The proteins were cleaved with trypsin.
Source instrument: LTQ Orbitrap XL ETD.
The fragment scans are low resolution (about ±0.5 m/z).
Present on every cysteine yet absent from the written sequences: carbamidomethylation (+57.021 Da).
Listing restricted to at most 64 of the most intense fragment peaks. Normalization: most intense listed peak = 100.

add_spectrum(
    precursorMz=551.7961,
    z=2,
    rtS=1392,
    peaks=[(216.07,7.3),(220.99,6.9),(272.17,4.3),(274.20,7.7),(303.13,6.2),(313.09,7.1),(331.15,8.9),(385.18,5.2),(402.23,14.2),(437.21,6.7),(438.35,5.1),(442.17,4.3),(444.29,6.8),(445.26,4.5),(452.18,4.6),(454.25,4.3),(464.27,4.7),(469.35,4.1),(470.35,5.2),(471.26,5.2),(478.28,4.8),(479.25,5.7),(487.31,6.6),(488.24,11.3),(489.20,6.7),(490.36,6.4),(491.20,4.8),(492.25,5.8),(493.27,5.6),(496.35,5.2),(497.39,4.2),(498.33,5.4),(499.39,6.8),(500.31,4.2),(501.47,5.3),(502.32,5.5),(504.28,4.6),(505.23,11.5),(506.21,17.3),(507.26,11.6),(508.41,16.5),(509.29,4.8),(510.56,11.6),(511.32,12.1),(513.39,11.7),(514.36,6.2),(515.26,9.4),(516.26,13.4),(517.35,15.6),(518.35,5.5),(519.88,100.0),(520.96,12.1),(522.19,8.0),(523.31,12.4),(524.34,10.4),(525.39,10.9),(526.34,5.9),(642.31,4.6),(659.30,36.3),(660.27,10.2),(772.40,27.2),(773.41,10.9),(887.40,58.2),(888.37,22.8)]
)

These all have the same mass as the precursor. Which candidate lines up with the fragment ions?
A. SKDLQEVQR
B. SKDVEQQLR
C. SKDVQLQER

A, SKDLQEVQR. Totals of matched b and y ions: 10 for A, 8 for B and 7 for C.

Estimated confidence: very high, 99%
Marked peaks:
| m/z | ion |
|---|---|
| 887.40 | y7 |
| 659.30 | y5 |
| 772.40 | y6 |
| 888.37 | y7+i |
| 508.41 | y8(2+) |
| 402.23 | y3 |
| 773.41 | y6+i |
| 660.27 | y5+i |
| 331.15 | b3 |
| 216.07 | b2 |
| 313.09 | b3-H2O |
| 385.18 | y3-NH3 |
| 642.31 | y5-NH3 |